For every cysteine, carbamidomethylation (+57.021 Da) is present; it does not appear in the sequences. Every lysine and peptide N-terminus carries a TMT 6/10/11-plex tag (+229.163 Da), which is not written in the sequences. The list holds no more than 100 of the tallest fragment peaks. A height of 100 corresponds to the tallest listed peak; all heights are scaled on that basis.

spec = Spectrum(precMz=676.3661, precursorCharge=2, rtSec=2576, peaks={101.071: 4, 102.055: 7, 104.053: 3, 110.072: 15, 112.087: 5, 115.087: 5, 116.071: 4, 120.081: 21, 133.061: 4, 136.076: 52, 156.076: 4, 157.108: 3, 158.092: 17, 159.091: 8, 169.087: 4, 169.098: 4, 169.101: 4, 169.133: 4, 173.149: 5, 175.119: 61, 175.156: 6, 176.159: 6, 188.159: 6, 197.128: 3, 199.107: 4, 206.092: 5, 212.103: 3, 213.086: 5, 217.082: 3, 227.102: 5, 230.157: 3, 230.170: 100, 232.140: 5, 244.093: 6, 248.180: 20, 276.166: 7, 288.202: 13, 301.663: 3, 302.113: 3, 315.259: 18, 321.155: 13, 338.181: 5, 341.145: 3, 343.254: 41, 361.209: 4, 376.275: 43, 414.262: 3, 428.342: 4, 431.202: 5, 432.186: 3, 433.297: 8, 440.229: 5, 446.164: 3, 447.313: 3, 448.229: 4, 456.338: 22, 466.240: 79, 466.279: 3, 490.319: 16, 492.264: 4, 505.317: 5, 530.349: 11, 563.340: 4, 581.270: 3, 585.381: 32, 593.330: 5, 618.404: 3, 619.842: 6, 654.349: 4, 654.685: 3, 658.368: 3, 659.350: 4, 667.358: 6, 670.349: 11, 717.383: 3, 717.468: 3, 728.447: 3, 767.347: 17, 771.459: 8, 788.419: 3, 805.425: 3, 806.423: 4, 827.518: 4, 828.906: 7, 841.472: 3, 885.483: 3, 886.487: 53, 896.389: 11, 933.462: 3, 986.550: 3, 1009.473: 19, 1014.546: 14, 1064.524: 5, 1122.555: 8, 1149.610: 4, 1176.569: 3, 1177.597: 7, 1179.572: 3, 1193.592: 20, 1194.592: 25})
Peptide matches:
1. LIEWDQYR, high, 99%
Elemental formula: C60[13C]4H95N14[15N]O17 | Calculated mass: 1350.7135 Da | From protein: Glutamine synthetase (DQK91_03950, A0A6P1ZJN8) | Position in protein: 426-433 | Species: Oceanidesulfovibrio marinus | Observed mass: 1350.718 Da | Order taken from the database: none
Identified fragments:
  230.17 whole tag
  466.24 y3
  175.12 y1
  886.49 b5
  136.08 imm(Y)
  343.25 b1
  585.38 b3
  456.34 b2
  1009.47 y7
  315.26 a1
  767.35 y5
  158.09 y1-17
  1014.55 b6
  321.16 y2-17
  896.39 y6
  771.46 b4
  159.09 imm(W)
  102.06 imm(E)
  244.09 int. DQ
  667.36 parent-18^2+
  112.09 imm(R-17)
  338.18 y2
  101.07 imm(Q)
  448.23 y3-18
  428.34 a2
  986.55 a6
  157.11 y1-18
  581.27 y4
  302.11 int. WD

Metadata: The sample originates from Oceanidesulfovibrio marinus. Sample details: run type: fraction series; strain: CS1; material: cells. Digestion of the proteins employed trypsin. The mass spectrometer used was Q Exactive Plus, with HCD as the fragmentation method.